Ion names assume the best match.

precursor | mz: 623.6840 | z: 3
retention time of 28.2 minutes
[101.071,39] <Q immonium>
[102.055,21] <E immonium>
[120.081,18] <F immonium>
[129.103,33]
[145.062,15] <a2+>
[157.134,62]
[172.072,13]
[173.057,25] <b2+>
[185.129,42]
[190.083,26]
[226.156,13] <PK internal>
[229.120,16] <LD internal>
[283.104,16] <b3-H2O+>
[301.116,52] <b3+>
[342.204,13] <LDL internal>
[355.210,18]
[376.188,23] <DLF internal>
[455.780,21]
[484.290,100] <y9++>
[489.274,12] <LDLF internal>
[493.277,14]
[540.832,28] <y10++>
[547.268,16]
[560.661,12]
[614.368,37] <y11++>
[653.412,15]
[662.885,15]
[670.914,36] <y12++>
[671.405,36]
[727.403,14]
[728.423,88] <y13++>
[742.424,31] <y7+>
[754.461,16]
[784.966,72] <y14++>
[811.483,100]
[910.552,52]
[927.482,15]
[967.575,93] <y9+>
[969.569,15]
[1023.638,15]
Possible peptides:
1. DGQLDLFLPKAEAAKPR | high, 99%
Modifications: none
Formula: C84H137N23O25
Intensity explained: 58%
Bonds covered: 8 of 16
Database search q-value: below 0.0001
Species: Nitratidesulfovibrio vulgaris
Measured neutral mass: 1868.030 Da
Order taken from the database: D1-G2, P9-K10, A11-R17

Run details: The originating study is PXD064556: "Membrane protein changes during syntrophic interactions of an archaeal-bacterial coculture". Species in the dataset: Nitratidesulfovibrio vulgaris str. Hildenborough and Methanococcus maripaludis S2. Recorded for this sample: material: whole cells; medium: CCMA medium, anaerobic, 37 °C; time: stationary phase. The protein sample was treated with trypsin for digestion. Note that the data were acquired on Orbitrap Exploris 480 with HCD fragmentation.